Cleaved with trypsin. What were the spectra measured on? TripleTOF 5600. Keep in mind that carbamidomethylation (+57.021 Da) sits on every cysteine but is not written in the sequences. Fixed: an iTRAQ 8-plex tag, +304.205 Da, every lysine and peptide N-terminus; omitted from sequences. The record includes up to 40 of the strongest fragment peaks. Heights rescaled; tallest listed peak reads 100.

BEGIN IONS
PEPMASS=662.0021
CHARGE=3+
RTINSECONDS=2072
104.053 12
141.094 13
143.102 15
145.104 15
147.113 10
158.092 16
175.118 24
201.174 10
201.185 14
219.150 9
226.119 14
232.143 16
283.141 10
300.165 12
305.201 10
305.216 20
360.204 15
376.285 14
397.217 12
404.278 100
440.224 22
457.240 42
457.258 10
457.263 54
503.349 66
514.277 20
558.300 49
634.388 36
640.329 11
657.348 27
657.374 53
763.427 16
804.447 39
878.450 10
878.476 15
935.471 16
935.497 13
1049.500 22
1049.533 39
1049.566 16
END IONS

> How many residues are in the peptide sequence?
The peptide is 16 residues long.

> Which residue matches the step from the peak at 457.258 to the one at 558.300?
The step is 101.042; threonine (T) has residue mass 101.048 and matches it.

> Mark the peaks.
y1 175.118; y2 232.143; y4 360.204; y5 457.258; y6 558.300; y7 657.374; y8 804.447; b1 404.278; b2 503.349; b3 634.388; b4 763.427; b5 878.450; b6 935.471; b7 1049.533; y1-17 158.092; y5-17 440.224; y7-17 640.329; a1 376.285; PGA internal 226.119; PGAG internal 283.141; imm M 104.053

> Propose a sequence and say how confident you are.
VVMEDGNMFVTPGAGR - 99%

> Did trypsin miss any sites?
None were missed.

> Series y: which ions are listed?
y1, y2, y4, y5, y6, y7 and y8.

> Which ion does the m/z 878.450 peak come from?
m/z 878.450 is assigned as b5, that is, the first 5 residues (VVMED), charge 1+.

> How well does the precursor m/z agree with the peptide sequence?
Computed m/z 662.0026, giving -0.8 ppm error.